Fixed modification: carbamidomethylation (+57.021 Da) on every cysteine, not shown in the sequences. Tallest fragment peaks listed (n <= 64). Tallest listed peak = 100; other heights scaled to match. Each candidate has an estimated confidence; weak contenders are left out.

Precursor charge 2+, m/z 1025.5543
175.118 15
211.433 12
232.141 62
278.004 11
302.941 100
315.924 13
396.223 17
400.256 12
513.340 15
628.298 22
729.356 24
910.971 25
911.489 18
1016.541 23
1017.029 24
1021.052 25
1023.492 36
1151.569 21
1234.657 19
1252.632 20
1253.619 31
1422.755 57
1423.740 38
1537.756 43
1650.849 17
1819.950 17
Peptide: TKGLIDGLTKFFTPSPDGR
How sure: 99%
PTMs: none
Formula: C93H148N24O28
Backbone bonds with an ion: 11 of 18
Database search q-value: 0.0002
Precursor neutral mass: 2049.094 Da
Explained peaks:
175.118 y1+
232.141 y2+
628.298 y6+
729.356 y7+
1023.492 y9+
1151.569 y10+
1252.632 y11+
1422.755 y13+
1537.756 y14+
1650.849 y15+
910.971 y17++
400.256 b4+
513.340 b5+
1016.541 parent-H2O++
1017.029 parent-NH3++

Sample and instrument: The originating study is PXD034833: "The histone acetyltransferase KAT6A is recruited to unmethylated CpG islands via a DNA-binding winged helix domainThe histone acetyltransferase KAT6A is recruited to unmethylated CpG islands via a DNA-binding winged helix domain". The material is from Homo sapiens. Conditions of this sample: strain: HEK293; material: cells; extract: FLAG immunoprecipitation. Digestion: trypsin. Precursors were fragmented using HCD; instrument: Q Exactive HF.